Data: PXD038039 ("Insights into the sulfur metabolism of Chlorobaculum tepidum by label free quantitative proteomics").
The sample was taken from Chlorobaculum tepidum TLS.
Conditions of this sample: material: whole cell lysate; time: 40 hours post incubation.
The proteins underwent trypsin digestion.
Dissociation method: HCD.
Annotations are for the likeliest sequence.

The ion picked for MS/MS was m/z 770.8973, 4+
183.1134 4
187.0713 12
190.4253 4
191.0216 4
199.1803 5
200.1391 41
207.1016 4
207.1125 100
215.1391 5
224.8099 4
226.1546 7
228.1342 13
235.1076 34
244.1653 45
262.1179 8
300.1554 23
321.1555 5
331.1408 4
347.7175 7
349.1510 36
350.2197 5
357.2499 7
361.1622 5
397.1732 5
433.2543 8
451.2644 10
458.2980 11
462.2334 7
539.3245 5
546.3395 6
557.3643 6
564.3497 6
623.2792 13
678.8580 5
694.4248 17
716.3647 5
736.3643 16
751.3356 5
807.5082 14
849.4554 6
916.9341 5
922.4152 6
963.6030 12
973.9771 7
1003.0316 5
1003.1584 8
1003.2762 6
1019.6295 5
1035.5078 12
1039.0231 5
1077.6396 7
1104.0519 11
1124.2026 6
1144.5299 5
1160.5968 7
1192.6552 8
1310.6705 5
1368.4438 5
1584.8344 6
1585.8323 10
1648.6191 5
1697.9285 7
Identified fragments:
- GE internal, 187.0713
- NI-28 internal, 200.1391
- a2, 207.1125
- TL internal, 215.1391
- y2-18, 226.1546
- NI internal, 228.1342
- b2, 235.1076
- y2, 244.1653
- FN internal, 262.1179
- IGE internal, 300.1554
- a3, 321.1555
- b3-18, 331.1408
- y6^2, 347.7175
- b3, 349.1510
- VLH internal, 350.2197
- y3, 357.2499
- LHVT internal, 451.2644
- y4, 458.2980
- b4, 462.2334
- y10^2, 539.3245
- y5, 557.3643
- y6, 694.4248
- y20^3, 736.3643
- y7, 807.5082
- y16^2, 849.4554
- y9, 963.6030
- y10, 1077.6396
- y20^2, 1104.0519
- y21^2, 1160.5968
- y11, 1192.6552
- y15, 1584.8344
- y15+i, 1585.8323
- y16, 1697.9285
Best hit: SFNIGEIIDQEHIGATYDNGVLHVTLPK [almost certain]
Modifications: none; Calculated mass: 3079.5615 Da; Mass error: -0.4 ppm; Intensity explained: 76%; Bonds covered: 16 of 27; Species: Chlorobaculum tepidum; Order taken from the database: S1-F2, G5-I7, D9-H12, G14-Y17, G20-V21, P27-K28